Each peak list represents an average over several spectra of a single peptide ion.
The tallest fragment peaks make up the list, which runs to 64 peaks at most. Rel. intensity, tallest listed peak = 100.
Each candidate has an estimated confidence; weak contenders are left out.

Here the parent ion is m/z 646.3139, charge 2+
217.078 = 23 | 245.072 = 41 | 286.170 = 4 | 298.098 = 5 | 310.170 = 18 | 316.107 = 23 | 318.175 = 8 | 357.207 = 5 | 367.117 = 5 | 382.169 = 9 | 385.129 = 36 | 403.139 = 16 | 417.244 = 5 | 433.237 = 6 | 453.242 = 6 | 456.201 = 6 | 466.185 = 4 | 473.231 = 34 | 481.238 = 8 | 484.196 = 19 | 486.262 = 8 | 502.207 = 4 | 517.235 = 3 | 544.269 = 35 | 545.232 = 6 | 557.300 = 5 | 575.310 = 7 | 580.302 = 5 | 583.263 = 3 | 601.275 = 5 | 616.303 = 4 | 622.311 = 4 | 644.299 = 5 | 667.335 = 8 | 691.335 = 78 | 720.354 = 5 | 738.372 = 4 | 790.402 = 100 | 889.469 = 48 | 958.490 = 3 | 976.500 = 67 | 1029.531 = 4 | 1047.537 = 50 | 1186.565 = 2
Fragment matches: [(310.170, "y2"), (473.231, "y3"), (544.269, "y4"), (691.335, "y5"), (790.402, "y6"), (889.469, "y7"), (976.500, "y8"), (1047.537, "y9"), (245.072, "b2"), (316.107, "b3"), (403.139, "b4"), (502.207, "b5"), (601.275, "b6"), (456.201, "y3-NH3"), (958.490, "y8-H2O"), (1029.531, "y9-H2O"), (298.098, "b3-H2O"), (385.129, "b4-H2O"), (484.196, "b5-H2O"), (583.263, "b6-H2O"), (217.078, "a2"), (286.170, "internal-SVV"), (318.175, "internal-VFA"), (357.207, "internal-ASVV"), (382.169, "internal-FAY"), (417.244, "internal-VVFA"), (433.237, "internal-SVVF"), (481.238, "internal-VFAY"), (545.232, "internal-FAYY")]
Top hit: DEASVVFAYYK
Certainty: almost certain, 99%
Lower-ranked matches: none close
Modified residues: none
Formula: C61H86N12O19
Intensity explained: 90%
Order taken from the database: D1-E2, Y10-K11

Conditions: The sample is from Zea mays. Fragmentation: CID.